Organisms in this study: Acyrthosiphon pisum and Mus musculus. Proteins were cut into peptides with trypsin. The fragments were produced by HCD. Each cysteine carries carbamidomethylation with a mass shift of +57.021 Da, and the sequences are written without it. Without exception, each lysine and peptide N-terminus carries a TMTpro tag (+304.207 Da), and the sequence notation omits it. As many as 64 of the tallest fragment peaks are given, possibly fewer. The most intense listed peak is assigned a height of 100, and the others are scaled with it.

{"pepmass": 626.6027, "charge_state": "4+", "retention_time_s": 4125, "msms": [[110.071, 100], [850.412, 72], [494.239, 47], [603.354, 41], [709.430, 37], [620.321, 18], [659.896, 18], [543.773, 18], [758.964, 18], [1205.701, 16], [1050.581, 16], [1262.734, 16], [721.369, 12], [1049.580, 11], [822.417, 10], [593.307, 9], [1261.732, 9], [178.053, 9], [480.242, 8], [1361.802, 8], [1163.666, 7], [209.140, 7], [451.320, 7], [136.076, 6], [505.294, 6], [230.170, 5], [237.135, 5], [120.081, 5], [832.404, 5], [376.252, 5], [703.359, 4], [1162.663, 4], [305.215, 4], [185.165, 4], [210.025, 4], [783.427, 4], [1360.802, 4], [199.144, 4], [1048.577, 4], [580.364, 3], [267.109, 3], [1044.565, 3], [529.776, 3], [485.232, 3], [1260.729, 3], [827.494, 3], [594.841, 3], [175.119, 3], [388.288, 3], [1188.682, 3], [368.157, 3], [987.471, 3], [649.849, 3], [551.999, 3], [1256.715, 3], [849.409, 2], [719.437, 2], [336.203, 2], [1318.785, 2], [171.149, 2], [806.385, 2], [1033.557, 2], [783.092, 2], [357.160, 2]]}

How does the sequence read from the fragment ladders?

Precursor neutral mass is 2502.382 Da (m/z 626.6027, charge state 4+).

y series, C-terminal residue first, counted from water plus a proton (19.018):
y1 451.320: +432.302 = K(+304.21)
y2 580.364: +129.044 = E
y 1205.701: +625.337 = a gap (residues unknown)
y 1318.785: +113.084 = L/I
Interval from the last y ion to the full peptide (MH+): 1184.60 = a gap (residues unknown)

b ladder as read from the N-terminus, with a proton (1.007) as the base:
b1 376.252: +375.245 = A with the terminal +304.21
b2 505.294: +129.042 = E
b3 620.321: +115.027 = D
b4 721.369: +101.048 = T
b5 850.412: +129.043 = E
b6 987.471: +137.059 = H

From b 987.471, y 1318.785 and the neutral mass: 198.14 = a mass that would fit V + V

These singly charged ions give only part of the sequence: AEDTEH{198.14}L{625.337}EK. L = Leu or Ile.

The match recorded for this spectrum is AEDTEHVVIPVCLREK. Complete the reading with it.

198.14 Da is VV, whose residues add up to 198.137.
625.337 Da is PVC(+57.02)LR, whose residues add up to 625.337.
The peptide's calculated mass is 2502.376 Da.

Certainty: near certain, 99%
Interpreted peaks:
| m/z | ion |
|---|---|
| 110.07 | immonium H |
| 171.15 | VV-CO internal |
| 199.14 | VV internal |
| 209.14 | HV-CO internal |
| 237.14 | HV internal |
| 267.11 | EH internal |
| 305.22 | cleaved tag |
| 336.20 | HVV internal |
| 357.16 | PVC internal |
| 368.16 | TEH internal |
| 376.25 | b1 |
| 451.32 | y1 |
| 485.23 | b6-H2O(2+) |
| 494.24 | b6(2+) |
| 505.29 | b2 |
| 543.77 | b7(2+) |
| 552.00 | y11(3+) |
| 580.36 | y2 |
| 593.31 | b8(2+) |
| 594.84 | y7-NH3(2+) |
| 603.35 | y7(2+) |
| 620.32 | b3 |
| 649.85 | b9(2+) |
| 659.90 | y8(2+) |
| 703.36 | b4-H2O |
| 709.43 | y9(2+) |
| 719.44 | y3-NH3 |
| 721.37 | b4 |
| 758.96 | y10(2+) |
| 822.42 | a5 |
| 827.49 | y11(2+) |
| 832.40 | b5-H2O |
| 850.41 | b5 |
| 987.47 | b6 |
| 1188.68 | y7-NH3 |
| 1205.70 | y7 |
| 1318.79 | y8 |